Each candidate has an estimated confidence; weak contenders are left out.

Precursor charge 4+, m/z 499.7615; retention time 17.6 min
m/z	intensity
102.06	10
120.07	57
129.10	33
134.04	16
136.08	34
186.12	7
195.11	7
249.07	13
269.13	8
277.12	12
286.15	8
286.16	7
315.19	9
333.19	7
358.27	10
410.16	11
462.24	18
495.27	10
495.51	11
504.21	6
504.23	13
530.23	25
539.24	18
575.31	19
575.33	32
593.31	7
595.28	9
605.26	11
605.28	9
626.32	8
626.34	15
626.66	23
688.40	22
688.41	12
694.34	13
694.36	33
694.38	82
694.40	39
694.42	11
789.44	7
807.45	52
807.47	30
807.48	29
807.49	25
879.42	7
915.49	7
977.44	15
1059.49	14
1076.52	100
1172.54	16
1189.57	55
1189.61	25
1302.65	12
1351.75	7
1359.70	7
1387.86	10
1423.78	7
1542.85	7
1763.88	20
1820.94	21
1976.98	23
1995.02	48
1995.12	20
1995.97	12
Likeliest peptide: ERAM[Oxidation]TKDNNLLGKFELT
Reliability: 90%
Not ruled out: -
Error: +3.7 ppm | Share of listed intensity explained: 31% | Backbone bonds with an ion: 7 of 16 | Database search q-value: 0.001 | Protein match: Heat shock cognate 71 kDa protein (HSPA8, P11142) | Protein's organism: Homo sapiens | Neutral mass: 1995.017 Da | Residues whose order the peaks leave open: E1-R2, A3-M4, K6-L10, G12-E15
What each peak is:
102.06	10	imm E
120.07	57	y1
129.10	33	n/a
134.04	16	n/a
136.08	34	n/a
186.12	7	n/a
195.11	7	n/a
249.07	13	n/a
269.13	8	b2-NH3
277.12	12	n/a
286.15	8	b2
286.16	7	n/a
315.19	9	n/a
333.19	7	int. GKF
358.27	10	n/a
410.16	11	n/a
462.24	18	n/a
495.27	10	parent-H2O^4
495.51	11	parent-NH3^4
504.21	6	n/a
504.23	13	b4
530.23	25	b9-NH3^2
539.24	18	n/a
575.31	19	n/a
575.33	32	n/a
593.31	7	n/a
595.28	9	b10^2
605.26	11	n/a
605.28	9	b5
626.32	8	b16^3
626.34	15	n/a
626.66	23	n/a
688.40	22	n/a
688.41	12	n/a
694.34	13	n/a
694.36	33	n/a
694.38	82	y6
694.40	39	n/a
694.42	11	n/a
789.44	7	y7-H2O
807.45	52	n/a
807.47	30	y7
807.48	29	n/a
807.49	25	n/a
879.42	7	n/a
915.49	7	n/a
977.44	15	n/a
1059.49	14	n/a
1076.52	100	n/a
1172.54	16	b10-NH3
1189.57	55	b10
1189.61	25	n/a
1302.65	12	b11
1351.75	7	n/a
1359.70	7	n/a
1387.86	10	n/a
1423.78	7	n/a
1542.85	7	n/a
1763.88	20	b15
1820.94	21	n/a
1976.98	23	n/a
1995.02	48	n/a
1995.12	20	n/a
1995.97	12	n/a

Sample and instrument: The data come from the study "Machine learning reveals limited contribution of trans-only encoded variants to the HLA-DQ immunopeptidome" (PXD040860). Sample organism: Homo sapiens. Conditions of this sample: run type: fraction series; strain: IHW09090; material: HLA-homozygous B lymphoblastoid cells; medium: RPMI with 15% fetal bovine serum and sodium pyruvate; extract: HLA-DQ-bound peptides (SPVL3 antibody affinity eluate); fraction: RP-HPLC fraction 22. Protease digestion: not performed. Source instrument: TripleTOF 5600.